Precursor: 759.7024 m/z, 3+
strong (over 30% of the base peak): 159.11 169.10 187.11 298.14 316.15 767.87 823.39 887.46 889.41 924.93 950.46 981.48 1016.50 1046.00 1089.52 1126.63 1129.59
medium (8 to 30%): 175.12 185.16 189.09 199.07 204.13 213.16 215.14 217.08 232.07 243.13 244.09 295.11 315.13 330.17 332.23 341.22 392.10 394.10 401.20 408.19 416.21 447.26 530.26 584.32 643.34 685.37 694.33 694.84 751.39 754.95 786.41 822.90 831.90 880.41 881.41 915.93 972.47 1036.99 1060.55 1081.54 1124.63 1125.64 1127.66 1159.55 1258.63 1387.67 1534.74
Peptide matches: {"VSELADQFEELETTTHDKGK": "near certain"}
PTMs: none; Calculated monoisotopic mass: 2276.0808 Da; Share of listed intensity explained: 72%; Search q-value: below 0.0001; Neutral mass: 2276.085 Da; Order not fixed by the main ion series: G19-K20
Peaks accounted for:
| m/z | ion |
|---|---|
| 159.11 | a2 |
| 169.10 | b2-H2O |
| 187.11 | b2 |
| 189.09 | SE-CO internal |
| 199.07 | SE-H2O internal |
| 204.13 | y2 |
| 215.14 | EL-CO internal |
| 217.08 | SE internal |
| 243.13 | EL internal |
| 244.09 | DQ internal |
| 298.14 | b3-H2O |
| 315.13 | ADQ internal |
| 316.15 | b3 |
| 330.17 | SEL internal |
| 332.23 | y3 |
| 447.26 | y4 |
| 584.32 | y5 |
| 685.37 | y6 |
| 694.33 | y12++ |
| 767.87 | y13++ |
| 786.41 | y7 |
| 822.90 | y14-H2O++ |
| 823.39 | y14-NH3++ |
| 831.90 | y14++ |
| 880.41 | y15-H2O++ |
| 887.46 | y8 |
| 889.41 | y15++ |
| 915.93 | b16++ |
| 924.93 | y16++ |
| 972.47 | y17-H2O++ |
| 981.48 | y17++ |
| 1016.50 | y9 |
| 1036.99 | y18-H2O++ |
| 1046.00 | y18++ |
| 1089.52 | y19++ |
| 1129.59 | y10 |
| 1258.63 | y11 |
| 1387.67 | y12 |
| 1534.74 | y13 |

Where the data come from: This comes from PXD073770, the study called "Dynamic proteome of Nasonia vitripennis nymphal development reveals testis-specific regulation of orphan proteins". Biological source: Nasonia vitripennis. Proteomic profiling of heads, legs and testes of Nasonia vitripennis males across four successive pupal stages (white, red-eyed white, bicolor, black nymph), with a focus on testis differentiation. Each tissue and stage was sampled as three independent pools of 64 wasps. Digestion was done with trypsin. Instrument for these spectra: Q Exactive HF.